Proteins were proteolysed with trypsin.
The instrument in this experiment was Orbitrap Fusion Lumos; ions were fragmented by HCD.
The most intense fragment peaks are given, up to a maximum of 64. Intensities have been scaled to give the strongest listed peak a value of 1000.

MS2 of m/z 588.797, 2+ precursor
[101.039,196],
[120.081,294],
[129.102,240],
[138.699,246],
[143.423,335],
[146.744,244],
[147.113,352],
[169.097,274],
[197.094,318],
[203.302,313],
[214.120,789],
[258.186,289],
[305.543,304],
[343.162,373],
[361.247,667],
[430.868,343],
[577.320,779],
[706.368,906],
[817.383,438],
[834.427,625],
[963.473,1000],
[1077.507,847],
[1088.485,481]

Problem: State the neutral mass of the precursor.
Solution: In daltons, 1175.579, from (m/z − 1.00728) × 2.

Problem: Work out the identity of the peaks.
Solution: [(147.113, "y1 +K"), (361.247, "y3 +TL"), (577.320, "y5 +SQ[Deamidated]"), (706.368, "y6 +E"), (834.427, "y7 +Q"), (963.473, "y8 +E"), (1077.507, "y9 +N"), (214.120, "b2 +VN"), (343.162, "b3 +E"), (129.102, "y1-H2O"), (817.383, "y7-NH3"), (197.094, "b2-NH3")]

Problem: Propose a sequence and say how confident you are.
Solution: VNEQESQ[Deamidated]TLK
Assignment confidence: 98%
Also possible: none